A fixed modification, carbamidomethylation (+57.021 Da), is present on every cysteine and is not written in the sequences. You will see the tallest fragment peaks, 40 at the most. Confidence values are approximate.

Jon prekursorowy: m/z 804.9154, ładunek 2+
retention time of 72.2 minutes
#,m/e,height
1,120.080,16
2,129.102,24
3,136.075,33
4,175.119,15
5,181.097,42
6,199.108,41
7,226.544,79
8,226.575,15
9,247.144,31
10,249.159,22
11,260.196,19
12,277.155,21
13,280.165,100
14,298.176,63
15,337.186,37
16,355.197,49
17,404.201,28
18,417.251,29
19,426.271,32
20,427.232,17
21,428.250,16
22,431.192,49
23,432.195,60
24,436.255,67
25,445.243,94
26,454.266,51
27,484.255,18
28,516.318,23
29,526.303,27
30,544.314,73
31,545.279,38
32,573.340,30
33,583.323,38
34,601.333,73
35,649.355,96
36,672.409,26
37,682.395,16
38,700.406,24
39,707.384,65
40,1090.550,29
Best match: IYELSSNLASLENR [possible, 45%]; else anything else [possible, 55%]
Measured neutral mass: 1607.816 Da
Peak assignments:
136.075	immonium Y
175.119	y1
249.159	a2
277.155	b2
1090.550	y10

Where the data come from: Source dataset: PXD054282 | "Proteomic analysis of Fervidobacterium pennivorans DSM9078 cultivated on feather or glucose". The analysed material came from Fervidobacterium pennivorans DSM 9078. Experimental condition: strain: DSM 9078; genome: CP003260. Protease used: trypsin. Measurements were performed with Orbitrap Exploris 480 as the instrument.